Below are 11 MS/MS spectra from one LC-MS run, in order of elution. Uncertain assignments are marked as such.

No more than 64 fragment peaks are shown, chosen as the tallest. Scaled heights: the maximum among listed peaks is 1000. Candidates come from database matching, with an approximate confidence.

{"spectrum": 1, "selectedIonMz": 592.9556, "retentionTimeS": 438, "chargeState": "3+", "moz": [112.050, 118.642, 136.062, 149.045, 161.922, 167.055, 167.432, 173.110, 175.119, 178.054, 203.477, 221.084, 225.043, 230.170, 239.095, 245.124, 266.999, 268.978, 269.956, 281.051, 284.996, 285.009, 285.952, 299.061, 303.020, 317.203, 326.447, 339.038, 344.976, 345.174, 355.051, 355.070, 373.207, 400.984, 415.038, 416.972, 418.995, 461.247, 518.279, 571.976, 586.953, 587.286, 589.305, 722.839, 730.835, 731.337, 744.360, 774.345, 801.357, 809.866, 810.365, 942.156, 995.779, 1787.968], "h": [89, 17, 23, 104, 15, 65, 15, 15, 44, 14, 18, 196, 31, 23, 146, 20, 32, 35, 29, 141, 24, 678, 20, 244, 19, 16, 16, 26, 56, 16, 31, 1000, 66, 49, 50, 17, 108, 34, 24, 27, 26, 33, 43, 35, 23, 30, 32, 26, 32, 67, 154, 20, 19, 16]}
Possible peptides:
  [+229.1629]-SSGGGGGGGGGDRGAAGASR (prob. 0.90)
Modified residues: a TMT 6/10/11-plex tag on the N-terminus | Chemical formula: C64[13C]4H114N27[15N]O28 | Matched intensity: 9% | Neutral mass: 1775.845 Da | Order not shown by the fragments: S2-G4, G5-D12, G14-G17, A18-S19
Fragment matches: y1 = 175.12, intact tag = 230.17, y2-NH3 = 245.12, b1 = 317.20, y8++ = 373.21, b4 = 518.28, prec-H2O+++ = 586.95, prec-NH3+++ = 587.29, y7 = 589.31, b17++ = 722.84, y19++ = 730.84, y19++ isotope = 731.34

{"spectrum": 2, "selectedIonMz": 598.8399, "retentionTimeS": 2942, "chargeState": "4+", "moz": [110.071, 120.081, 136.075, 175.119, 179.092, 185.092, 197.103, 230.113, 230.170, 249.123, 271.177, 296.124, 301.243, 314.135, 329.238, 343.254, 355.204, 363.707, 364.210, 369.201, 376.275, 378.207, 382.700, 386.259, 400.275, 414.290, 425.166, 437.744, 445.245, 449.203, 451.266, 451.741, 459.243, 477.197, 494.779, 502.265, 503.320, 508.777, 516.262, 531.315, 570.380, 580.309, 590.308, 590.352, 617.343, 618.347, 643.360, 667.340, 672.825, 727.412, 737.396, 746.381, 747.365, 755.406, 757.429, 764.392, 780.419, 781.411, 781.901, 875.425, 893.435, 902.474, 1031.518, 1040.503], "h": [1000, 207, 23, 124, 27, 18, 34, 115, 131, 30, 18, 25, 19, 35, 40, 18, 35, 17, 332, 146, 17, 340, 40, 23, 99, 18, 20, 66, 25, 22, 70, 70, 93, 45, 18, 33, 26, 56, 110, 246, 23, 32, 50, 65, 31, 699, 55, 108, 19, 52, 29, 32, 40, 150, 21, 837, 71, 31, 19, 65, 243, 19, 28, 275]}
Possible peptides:
  [+229.1629]-ALNDHHVYLEGTLLK[+229.1629]PN (prob. 0.75)
Neutral mass: 2391.330 Da
Fragment matches: imm(H) = 110.07, imm(Y) = 136.08, y2 = 230.11, intact tag = 230.17, b2 = 414.29, b6++ = 459.24, b7++ = 508.78, b8++ = 590.31, b4 = 643.36, b5 = 780.42

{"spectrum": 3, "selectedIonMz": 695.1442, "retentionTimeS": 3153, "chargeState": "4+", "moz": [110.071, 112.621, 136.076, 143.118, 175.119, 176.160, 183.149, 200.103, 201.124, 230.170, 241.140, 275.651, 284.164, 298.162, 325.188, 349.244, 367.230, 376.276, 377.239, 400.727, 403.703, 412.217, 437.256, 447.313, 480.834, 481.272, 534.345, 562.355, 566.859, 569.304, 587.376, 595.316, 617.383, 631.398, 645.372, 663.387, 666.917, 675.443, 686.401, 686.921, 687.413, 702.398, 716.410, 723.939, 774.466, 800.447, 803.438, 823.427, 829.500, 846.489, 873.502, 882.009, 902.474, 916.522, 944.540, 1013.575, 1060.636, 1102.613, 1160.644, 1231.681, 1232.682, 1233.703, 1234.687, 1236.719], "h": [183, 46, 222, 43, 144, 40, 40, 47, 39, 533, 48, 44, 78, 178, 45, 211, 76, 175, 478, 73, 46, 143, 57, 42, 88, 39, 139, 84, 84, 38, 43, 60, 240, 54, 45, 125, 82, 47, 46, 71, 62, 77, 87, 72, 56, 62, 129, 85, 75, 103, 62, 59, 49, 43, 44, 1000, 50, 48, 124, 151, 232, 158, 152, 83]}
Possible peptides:
  QAGIAQLYGIAGSTNVTGDQVK[+229.1629]K[+229.1629] (prob. 0.98)
Modified residues: a TMT 6/10/11-plex tag on K22 and a TMT 6/10/11-plex tag on K23 | Chemical formula: C116[13C]8H207N31[15N]2O38 | Matched intensity: 28% | Neutral mass: 2776.548 Da | Order not shown by the fragments: Q1-A2, G3-Q6, L7-G9, G12-S13, G18-D19, Q20-K22
Fragment matches: imm(Y) = 136.08, b2 = 200.10, intact tag = 230.17, y1 = 376.28, y4++ = 480.83, y6++ = 566.86, b6 = 569.30, y7++ = 617.38, y21++++ = 645.37, y8++ = 666.92, y9++ = 723.94, y10++ = 774.47, y12++ = 846.49, y13-NH3++ = 873.50, y13++ = 882.01, b9 = 902.47, y18-NH3++ = 1160.64

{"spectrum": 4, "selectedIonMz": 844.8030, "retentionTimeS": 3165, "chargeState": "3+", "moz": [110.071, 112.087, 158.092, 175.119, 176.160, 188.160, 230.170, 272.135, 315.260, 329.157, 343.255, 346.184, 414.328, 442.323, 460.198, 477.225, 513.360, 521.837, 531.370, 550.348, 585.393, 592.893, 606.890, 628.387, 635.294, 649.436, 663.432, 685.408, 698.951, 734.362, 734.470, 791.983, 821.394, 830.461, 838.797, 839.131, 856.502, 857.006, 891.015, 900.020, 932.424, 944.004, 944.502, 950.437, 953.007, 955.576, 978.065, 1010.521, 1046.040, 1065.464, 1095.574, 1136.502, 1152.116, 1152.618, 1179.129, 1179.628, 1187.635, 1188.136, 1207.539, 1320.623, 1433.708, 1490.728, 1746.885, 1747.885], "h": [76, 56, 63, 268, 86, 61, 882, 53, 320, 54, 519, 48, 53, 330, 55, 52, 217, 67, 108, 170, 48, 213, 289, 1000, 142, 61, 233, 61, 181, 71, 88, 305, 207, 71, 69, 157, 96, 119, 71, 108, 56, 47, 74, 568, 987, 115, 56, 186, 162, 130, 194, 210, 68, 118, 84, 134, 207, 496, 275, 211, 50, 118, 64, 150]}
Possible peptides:
  [+229.1629]-IVAN[+0.9840]GK[+229.1629]GILAADESVGTMGNR (prob. 0.99)
Modified residues: a TMT 6/10/11-plex tag on the N-terminus, deamidation on N4 and a TMT 6/10/11-plex tag on K6 | Chemical formula: C102[13C]8H188N28[15N]2O35S | Matched intensity: 82% | Neutral mass: 2531.387 Da | Order not shown by the fragments: G19-N20
Fragment matches: imm(R-NH3) = 112.09, y1-NH3 = 158.09, y1 = 175.12, intact tag = 230.17, y2-NH3 = 272.14, a1 = 315.26, y3-NH3 = 329.16, b1 = 343.26, y3 = 346.18, a2 = 414.33, b2 = 442.32, y4-NH3 = 460.20, y4 = 477.23, b3 = 513.36, b6++ = 521.84, b7++ = 550.35, internal GK[+229.1629]GI = 585.39, b8++ = 606.89, b4 = 628.39, y6 = 635.29, b9++ = 663.43, b5 = 685.41, b10++ = 698.95, y7 = 734.36, b11++ = 734.47, b12++ = 791.98, y8 = 821.39, prec-H2O+++ = 838.80, prec-NH3+++ = 839.13, b13++ = 856.50, b13++ isotope = 857.01, b14-H2O++ = 891.02, b14++ = 900.02, y9-H2O = 932.42, y17-H2O++ = 944.00, y17-NH3++ = 944.50, y9 = 950.44, y17++ = 953.01, b16++ = 978.07, y18++ = 1010.52, y19++ = 1046.04, y10 = 1065.46, y20++ = 1095.57, y11 = 1136.50, y12 = 1207.54, y13 = 1320.62, y14 = 1433.71, y15 = 1490.73

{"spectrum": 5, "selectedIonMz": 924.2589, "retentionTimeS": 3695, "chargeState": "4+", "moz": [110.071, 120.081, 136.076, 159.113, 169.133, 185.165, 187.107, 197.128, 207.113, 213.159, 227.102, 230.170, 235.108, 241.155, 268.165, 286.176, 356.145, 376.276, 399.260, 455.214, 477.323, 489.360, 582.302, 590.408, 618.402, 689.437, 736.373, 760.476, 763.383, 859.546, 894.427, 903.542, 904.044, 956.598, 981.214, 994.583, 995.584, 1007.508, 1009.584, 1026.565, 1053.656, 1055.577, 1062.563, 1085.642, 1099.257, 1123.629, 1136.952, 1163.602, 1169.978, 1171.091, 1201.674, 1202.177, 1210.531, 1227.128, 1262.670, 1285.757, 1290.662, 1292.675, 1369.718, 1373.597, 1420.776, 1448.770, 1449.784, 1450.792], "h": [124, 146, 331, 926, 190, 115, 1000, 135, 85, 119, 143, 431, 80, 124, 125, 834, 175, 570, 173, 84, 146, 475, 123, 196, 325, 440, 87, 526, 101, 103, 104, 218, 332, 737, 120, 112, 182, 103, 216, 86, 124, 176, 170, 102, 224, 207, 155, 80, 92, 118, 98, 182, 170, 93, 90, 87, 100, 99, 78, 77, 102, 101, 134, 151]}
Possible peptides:
  SVVLMSHLGRPDGVPMPDK[+229.1629]YSLEPVAAELK[+229.1629] (prob. 0.99)
Modified residues: a TMT 6/10/11-plex tag on K19 and a TMT 6/10/11-plex tag on K30 | Chemical formula: C160[13C]8H275N39[15N]2O47S2 | Matched intensity: 78% | Neutral mass: 3693.006 Da | Order not shown by the fragments: S1-V2, H7-D12, G13-V14, P15-M16, P17-D18, K19-Y20, S21-L22
Fragment matches: imm(H) = 110.07, imm(Y) = 136.08, a2 = 159.11, internal VP-CO = 169.13, internal VL-CO = 185.17, b2 = 187.11, internal VP = 197.13, internal VL = 213.16, internal EP = 227.10, intact tag = 230.17, b3-H2O = 268.17, b3 = 286.18, y1 = 376.28, b4 = 399.26, y2 = 489.36, y3 = 618.40, y4 = 689.44, y5 = 760.48, y6 = 859.55, y12++ = 903.54, y12++ isotope = 904.04, y7 = 956.60, y14++ = 1009.58, y24+++ = 1026.57, y25+++ = 1055.58, y8 = 1085.64, y26+++ = 1099.26, y16++ = 1123.63, y27+++ = 1136.95, y28+++ = 1169.98, y18++ = 1201.67, y18++ isotope = 1202.18, y10 = 1285.76, b12 = 1292.68, b23++ = 1369.72, a14 = 1420.78, b14 = 1448.77, b14 isotope = 1449.78, b14 2nd isotope = 1450.79

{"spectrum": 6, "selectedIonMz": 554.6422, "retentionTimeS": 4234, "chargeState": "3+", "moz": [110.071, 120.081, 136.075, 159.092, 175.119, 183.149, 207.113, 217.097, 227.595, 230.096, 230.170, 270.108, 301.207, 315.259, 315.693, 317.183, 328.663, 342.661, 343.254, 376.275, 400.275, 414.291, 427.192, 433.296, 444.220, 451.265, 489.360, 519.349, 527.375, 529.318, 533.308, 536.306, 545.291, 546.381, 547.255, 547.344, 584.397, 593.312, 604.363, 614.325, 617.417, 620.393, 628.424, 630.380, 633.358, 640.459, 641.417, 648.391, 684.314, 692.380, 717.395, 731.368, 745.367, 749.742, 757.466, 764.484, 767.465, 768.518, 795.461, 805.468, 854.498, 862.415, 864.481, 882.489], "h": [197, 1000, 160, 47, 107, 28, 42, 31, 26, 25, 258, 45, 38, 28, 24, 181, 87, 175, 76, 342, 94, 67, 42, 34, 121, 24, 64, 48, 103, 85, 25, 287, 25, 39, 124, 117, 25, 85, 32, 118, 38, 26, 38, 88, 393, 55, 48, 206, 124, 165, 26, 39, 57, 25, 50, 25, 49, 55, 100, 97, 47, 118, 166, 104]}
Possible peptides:
  [+229.1629]-LGFTFSFPC[+57.0215]K[+229.1629] (prob. 0.99)
Modified residues: a TMT 6/10/11-plex tag on the N-terminus, carbamidomethylation on C9 and a TMT 6/10/11-plex tag on K10 | Chemical formula: C74[13C]8H122N14[15N]2O18S | Matched intensity: 55% | Neutral mass: 1660.905 Da | Order not shown by the fragments: none
Fragment matches: imm(F) = 120.08, intact tag = 230.17, a1 = 315.26, y3++ = 317.18, b1 = 343.25, y1 = 376.28, b2 = 400.28, a3 = 519.35, y2 = 536.31, b3 = 547.34, a4 = 620.39, b4-H2O = 630.38, y3 = 633.36, b4 = 648.39, a5 = 767.47, b5 = 795.46, a6 = 854.50, b6-H2O = 864.48, b6 = 882.49

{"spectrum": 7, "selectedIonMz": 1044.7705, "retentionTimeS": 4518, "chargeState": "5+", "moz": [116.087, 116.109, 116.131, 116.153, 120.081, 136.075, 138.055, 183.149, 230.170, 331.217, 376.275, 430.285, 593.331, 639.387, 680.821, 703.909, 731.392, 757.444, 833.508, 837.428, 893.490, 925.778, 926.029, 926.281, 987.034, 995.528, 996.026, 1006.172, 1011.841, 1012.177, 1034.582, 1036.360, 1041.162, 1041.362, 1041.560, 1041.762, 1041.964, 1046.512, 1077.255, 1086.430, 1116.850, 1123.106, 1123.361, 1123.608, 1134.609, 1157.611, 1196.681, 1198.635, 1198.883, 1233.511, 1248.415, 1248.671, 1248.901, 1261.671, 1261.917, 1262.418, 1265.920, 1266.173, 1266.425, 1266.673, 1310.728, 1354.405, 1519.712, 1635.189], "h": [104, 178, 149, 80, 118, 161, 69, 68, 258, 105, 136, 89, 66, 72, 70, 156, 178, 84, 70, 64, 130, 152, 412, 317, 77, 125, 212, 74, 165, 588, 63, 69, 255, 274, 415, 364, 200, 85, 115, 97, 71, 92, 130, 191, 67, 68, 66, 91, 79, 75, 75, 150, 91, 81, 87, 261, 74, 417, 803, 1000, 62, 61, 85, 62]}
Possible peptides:
  [+229.1629]-TVWDWELMNDIK[+229.1629]PIWQRPSK[+229.1629]EVEEDEYK[+229.1629]AFYK[+229.1629] at M+1 (prob. 0.90)
Modified residues: a TMT 6/10/11-plex tag on the N-terminus, a TMT 6/10/11-plex tag on K12, a TMT 6/10/11-plex tag on K20, a TMT 6/10/11-plex tag on K28 and a TMT 6/10/11-plex tag on K32 | Chemical formula: C229[13C]20H374N49[15N]5O65S | Matched intensity: 41% | Neutral mass: 5218.816 Da (M+1 peak) | Order not shown by the fragments: W3-D4, W5-E6, L7-D10, I11-K12, P13-D25, Y27-K28, A29-Y31
Fragment matches: imm(F) = 120.08, imm(Y) = 136.08, intact tag = 230.17, b1 = 331.22, y1 = 376.28, b2 = 430.29, y6++ = 639.39, y7++ = 703.91, b4 = 731.39, y4 = 757.44, b12++ = 995.53, b12++ isotope = 996.03, prec-NH3^5 = 1041.16, prec-NH3^5 isotope = 1041.36, prec-NH3^5 2nd isotope = 1041.56, prec-NH3^5 3rd isotope = 1041.76, b6 = 1046.51, y20+++ = 1077.26, b16-H2O++ = 1248.67, y15-NH3++ = 1266.67, b10 = 1519.71

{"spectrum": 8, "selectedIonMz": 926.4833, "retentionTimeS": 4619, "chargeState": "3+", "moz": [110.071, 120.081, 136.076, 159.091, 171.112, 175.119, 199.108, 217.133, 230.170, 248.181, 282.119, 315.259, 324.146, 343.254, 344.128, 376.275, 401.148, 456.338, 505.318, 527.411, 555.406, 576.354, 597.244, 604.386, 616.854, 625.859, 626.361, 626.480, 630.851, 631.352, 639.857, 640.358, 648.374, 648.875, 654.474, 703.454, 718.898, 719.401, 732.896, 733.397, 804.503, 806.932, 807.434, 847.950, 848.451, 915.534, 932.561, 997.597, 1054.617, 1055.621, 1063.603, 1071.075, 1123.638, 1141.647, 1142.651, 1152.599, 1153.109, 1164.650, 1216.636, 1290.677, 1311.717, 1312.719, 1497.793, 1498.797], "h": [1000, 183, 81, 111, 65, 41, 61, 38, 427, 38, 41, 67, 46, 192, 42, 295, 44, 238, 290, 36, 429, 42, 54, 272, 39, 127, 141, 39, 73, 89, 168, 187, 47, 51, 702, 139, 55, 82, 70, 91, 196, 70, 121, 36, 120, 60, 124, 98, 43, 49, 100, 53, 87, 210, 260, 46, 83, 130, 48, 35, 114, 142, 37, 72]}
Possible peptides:
  TPFGAYGGLLK[+229.1629]DFSATDLTEFAAR (prob. 0.70)
Neutral mass: 2776.428 Da
Fragment matches: imm(F) = 120.08, imm(Y) = 136.08, a2 = 171.11, y1 = 175.12, b2 = 199.11, intact tag = 230.17, y7 = 807.43, y18++ = 1071.08, y19++ = 1152.60, y19++ isotope = 1153.11, y21++ = 1216.64

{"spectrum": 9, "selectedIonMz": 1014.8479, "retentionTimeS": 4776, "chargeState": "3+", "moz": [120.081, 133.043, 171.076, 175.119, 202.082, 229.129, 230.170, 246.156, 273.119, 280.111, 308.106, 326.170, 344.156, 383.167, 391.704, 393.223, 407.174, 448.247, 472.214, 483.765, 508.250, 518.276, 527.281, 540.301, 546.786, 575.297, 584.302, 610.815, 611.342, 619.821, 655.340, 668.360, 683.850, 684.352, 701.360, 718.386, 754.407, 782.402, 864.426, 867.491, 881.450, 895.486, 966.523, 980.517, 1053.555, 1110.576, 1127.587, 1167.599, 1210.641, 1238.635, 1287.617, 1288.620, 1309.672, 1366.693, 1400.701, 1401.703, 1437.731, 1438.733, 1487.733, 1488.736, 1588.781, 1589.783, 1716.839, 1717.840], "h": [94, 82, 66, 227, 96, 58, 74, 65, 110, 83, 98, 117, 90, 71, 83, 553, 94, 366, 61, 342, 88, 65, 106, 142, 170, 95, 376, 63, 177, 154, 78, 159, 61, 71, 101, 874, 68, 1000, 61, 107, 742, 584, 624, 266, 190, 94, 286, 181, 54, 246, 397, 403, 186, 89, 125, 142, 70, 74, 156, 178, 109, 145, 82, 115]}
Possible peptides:
  [+229.1629]-ADDAGAAGGPGGPGGPGLGGRGGFRGGFGSGLR at M+1 (prob. 0.60)
Neutral mass: 3041.522 Da (M+1 peak)
Fragment matches: imm(F) = 120.08, y1 = 175.12, intact tag = 230.17, y10-H2O++ = 518.28, y10++ = 527.28, y11-H2O++ = 546.79, y12-H2O++ = 575.30, y12++ = 584.30, y10 = 1053.56, y11 = 1110.58, y12 = 1167.60, y15 = 1437.73, y15 isotope = 1438.73

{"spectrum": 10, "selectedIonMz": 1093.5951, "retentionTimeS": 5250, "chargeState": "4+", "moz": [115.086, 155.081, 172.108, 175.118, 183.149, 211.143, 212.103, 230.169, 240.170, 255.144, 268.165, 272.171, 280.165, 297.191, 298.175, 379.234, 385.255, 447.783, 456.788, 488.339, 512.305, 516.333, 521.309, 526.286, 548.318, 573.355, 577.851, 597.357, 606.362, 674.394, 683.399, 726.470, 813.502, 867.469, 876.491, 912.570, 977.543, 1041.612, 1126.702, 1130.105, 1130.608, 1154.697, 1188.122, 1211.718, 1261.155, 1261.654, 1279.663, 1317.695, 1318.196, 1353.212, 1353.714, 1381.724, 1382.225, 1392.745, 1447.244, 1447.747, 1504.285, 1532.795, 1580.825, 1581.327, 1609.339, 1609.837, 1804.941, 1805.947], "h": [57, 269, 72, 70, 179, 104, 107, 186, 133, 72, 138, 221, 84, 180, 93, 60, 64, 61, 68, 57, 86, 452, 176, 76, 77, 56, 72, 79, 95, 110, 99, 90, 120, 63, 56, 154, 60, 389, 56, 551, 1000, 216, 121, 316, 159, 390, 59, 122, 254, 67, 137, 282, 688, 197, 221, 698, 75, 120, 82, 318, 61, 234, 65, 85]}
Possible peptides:
  TGK[+229.1629]PLSVELGPGIMGAIFDGIQRPLSDISSQTQSIYIPR (prob. 0.99)
Modified residues: a TMT 6/10/11-plex tag on K3 | Chemical formula: C192[13C]4H321N50[15N]O59S | Matched intensity: 87% | Neutral mass: 4370.351 Da | Order not shown by the fragments: T1-K3, P4-L5, P11-G12, F18-D19, G20-R23, P24-D27, S29-Q31, Q33-I35
Fragment matches: internal GP = 155.08, y1 = 175.12, internal PL-CO = 183.15, internal PL = 211.14, internal GPG = 212.10, intact tag = 230.17, y2-NH3 = 255.14, internal LGP = 268.17, y2 = 272.17, internal PLS-H2O = 280.17, internal PLS = 298.18, y3 = 385.26, b7-H2O++ = 447.78, b7++ = 456.79, a3 = 488.34, b8-H2O++ = 512.31, b3 = 516.33, b8++ = 521.31, internal PLSVE = 526.29, y4 = 548.32, b9++ = 577.85, b10-H2O++ = 597.36, b10++ = 606.36, b12-H2O++ = 674.39, b12++ = 683.40, b5 = 726.47, b6 = 813.50, y7 = 876.49, b7 = 912.57, y8 = 977.54, b8 = 1041.61, a9 = 1126.70, y20++ = 1130.11, y20++ isotope = 1130.61, b9 = 1154.70, b10 = 1211.72, y22++ = 1261.16, y11-H2O = 1261.65, y11 = 1279.66, y23++ = 1317.70, y23++ isotope = 1318.20, y24++ = 1353.21, y24++ isotope = 1353.71, y25++ = 1381.72, y25++ isotope = 1382.23, y12 = 1392.75, y26++ = 1447.24, y26++ isotope = 1447.75, y29++ = 1580.83, y30++ = 1609.34, y16 = 1804.94, y16 isotope = 1805.95

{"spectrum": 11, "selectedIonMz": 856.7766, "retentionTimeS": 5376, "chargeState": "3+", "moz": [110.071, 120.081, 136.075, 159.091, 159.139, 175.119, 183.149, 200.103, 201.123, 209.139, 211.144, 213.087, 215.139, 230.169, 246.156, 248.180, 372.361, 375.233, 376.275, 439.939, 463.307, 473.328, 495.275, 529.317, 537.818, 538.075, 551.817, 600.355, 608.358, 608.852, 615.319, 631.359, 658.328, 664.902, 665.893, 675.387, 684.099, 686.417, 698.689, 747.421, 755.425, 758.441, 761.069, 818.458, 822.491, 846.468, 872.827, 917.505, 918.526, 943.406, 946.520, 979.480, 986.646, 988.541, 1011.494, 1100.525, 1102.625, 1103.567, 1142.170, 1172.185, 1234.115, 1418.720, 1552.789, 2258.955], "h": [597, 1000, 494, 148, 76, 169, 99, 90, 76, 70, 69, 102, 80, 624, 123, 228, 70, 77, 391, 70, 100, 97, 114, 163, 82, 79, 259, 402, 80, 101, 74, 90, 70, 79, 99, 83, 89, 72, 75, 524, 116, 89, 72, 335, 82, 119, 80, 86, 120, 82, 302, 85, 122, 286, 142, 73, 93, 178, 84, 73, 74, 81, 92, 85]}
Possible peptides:
  [+229.1629]-EVAAFAQFGSDLDAATQQ[+0.9840]LLSR (prob. 0.50)
  [+229.1629]-EVAAFAQFGSDLDAATQ[+0.9840]QLLSR (prob. 0.45)
Too few site-determining ions to place the modification firmly.
Neutral mass: 2567.308 Da
Fragment matches (first sequence): imm(F) = 120.08, y1 = 175.12, intact tag = 230.17, y3 = 375.23, b3 = 529.32, b4 = 600.36, b5 = 747.42, b6 = 818.46, y7 = 846.47, y8 = 917.51, a7 = 918.53, b7 = 946.52, y9 = 988.54, y19-H2O++ = 1011.49, y10 = 1103.57, y13 = 1418.72

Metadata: Species of origin: Mus musculus. The sample: strain: C57BL/6N; sex: male and female mixed in TMT set. Digested with trypsin. Precursors were fragmented using HCD; instrument: Orbitrap Exploris 240.